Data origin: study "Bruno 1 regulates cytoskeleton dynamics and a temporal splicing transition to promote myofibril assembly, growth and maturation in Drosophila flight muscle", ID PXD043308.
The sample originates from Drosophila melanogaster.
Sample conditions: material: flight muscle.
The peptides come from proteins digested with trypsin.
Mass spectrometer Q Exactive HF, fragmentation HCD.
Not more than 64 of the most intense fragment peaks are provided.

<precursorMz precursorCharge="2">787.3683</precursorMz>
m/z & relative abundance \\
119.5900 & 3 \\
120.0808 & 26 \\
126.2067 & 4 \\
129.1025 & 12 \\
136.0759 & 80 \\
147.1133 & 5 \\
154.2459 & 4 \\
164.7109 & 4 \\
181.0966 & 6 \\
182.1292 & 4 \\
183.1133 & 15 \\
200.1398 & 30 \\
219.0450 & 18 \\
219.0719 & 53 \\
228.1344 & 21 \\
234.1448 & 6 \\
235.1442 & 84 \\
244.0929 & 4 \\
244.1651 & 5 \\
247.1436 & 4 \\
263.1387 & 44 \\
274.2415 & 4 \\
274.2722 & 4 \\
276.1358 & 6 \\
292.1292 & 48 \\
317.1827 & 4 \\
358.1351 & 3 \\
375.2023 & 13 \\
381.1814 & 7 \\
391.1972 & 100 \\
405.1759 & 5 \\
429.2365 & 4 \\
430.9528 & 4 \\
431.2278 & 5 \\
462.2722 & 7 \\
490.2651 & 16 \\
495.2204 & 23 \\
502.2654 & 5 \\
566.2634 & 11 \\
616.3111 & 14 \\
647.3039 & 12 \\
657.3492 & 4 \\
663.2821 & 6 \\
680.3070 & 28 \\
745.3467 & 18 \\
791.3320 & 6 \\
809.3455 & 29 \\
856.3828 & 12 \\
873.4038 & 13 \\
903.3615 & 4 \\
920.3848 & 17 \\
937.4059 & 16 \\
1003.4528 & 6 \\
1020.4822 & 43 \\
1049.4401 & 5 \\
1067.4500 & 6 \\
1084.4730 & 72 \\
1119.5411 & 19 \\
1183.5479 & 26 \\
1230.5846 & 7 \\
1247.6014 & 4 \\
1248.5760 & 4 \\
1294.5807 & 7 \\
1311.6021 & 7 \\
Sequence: VYQVFQENANM(+15.99)SK (firm)
Calculated monoisotopic mass: 1572.7242 Da; Mass error: -1.4 ppm; Share of listed intensity explained: 78%; Cleavages seen: 11 of 12; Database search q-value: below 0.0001; Residues the ladder does not order: V1-Y2
Peak annotations: {"120.08": "imm(F)", "129.10": "y1-H2O", "136.08": "imm(Y)", "147.11": "y1", "200.14": "int. QV-CO", "228.13": "int. QV", "234.14": "y2", "235.14": "a2", "244.09": "int. EN", "247.14": "int. VF", "263.14": "b2", "276.14": "int. FQ", "292.13": "int. YQ", "317.18": "y3-CH4SO", "375.20": "int. QVF", "381.18": "y3", "391.20": "b3", "405.18": "y7(2+)", "431.23": "y4-CH4SO", "462.27": "a4", "490.27": "b4", "495.22": "y4", "502.27": "y5-CH4SO", "566.26": "y5", "647.30": "y11-H2O(2+)", "663.28": "y6-NH3", "680.31": "y6", "745.35": "y7-CH4SO", "791.33": "y7-H2O", "809.35": "y7", "873.40": "y8-CH4SO", "920.38": "y8-NH3", "937.41": "y8", "1067.45": "y9-NH3", "1084.47": "y9", "1119.54": "y10-CH4SO", "1183.55": "y10", "1247.60": "y11-CH4SO", "1294.58": "y11-NH3", "1311.60": "y11"}